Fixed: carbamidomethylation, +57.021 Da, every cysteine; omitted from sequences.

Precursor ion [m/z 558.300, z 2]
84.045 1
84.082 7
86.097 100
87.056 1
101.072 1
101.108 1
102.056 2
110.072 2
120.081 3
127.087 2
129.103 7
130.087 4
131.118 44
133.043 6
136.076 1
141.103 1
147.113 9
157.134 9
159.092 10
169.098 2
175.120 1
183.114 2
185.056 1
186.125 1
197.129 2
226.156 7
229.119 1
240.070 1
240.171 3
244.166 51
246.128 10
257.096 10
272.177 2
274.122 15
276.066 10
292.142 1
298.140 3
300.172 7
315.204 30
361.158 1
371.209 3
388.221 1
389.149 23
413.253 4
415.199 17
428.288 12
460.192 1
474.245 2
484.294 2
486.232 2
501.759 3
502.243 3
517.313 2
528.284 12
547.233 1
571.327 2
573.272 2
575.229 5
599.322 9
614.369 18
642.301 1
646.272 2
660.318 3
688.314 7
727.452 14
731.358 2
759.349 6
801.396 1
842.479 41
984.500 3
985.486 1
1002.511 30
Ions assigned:
ion	m/z
y1 +K	147.113
y2 +P	244.166
y3 +A	315.204
y4 +L	428.288
y5 +W	614.369
y6 +L	727.452
y7 +D	842.479
y8 +C	1002.511
y8^2+	501.759
b2 +LC	274.122
b3 +D	389.149
b5 +LW	688.314
b6 +L	801.396
y1-H2O	129.103
y1-NH3	130.087
y2-H2O	226.156
y8-H2O	984.500
y8-NH3	985.486
a2	246.128
a3	361.158
a5	660.318
internal-AP-CO	141.103
internal-AP	169.098
internal-DL	229.119
internal-LW-CO	272.177
internal-CD	276.066
internal-LW	300.172
internal-WLA	371.209
internal-LWL	413.253
internal-DLW	415.199
internal-LWLA	484.294
internal-DLWL	528.284
internal-CDLW	575.229
immonium K-NH3	84.082
immonium L/I	86.097
immonium K	101.108
immonium C(cam)	133.043
immonium W	159.092
Peptide matches:
#1 LCDLWLAPK (prob. 99%)
Chemical formula: C52H82N12O13S; Backbone bonds with an ion: 8 of 8; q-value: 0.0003; Order taken from the database: none

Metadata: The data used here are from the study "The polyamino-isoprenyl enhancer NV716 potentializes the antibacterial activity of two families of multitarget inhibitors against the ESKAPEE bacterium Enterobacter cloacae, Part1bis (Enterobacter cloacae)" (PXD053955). Sample species: Enterobacter cloacae. Cells treated overnight with probe plus NV716 were bead-lysed, clicked to desthiobiotin-PEG3-azide and enriched on streptavidin. Proteins ran briefly into a NuPAGE gel and were trypsin digested. LC-MS/MS ran on a Q Exactive Plus with HCD, label-free quantification. Conditions of this sample: strain: ATCC 23355; material: cell lysate; extract: streptavidin enrichment of click-labelled proteins. Protein digestion was performed with trypsin. Acquisition instrument: Q Exactive Plus. Fragment m/z values are singly charged equivalents where a charge could be assigned, and as recorded otherwise.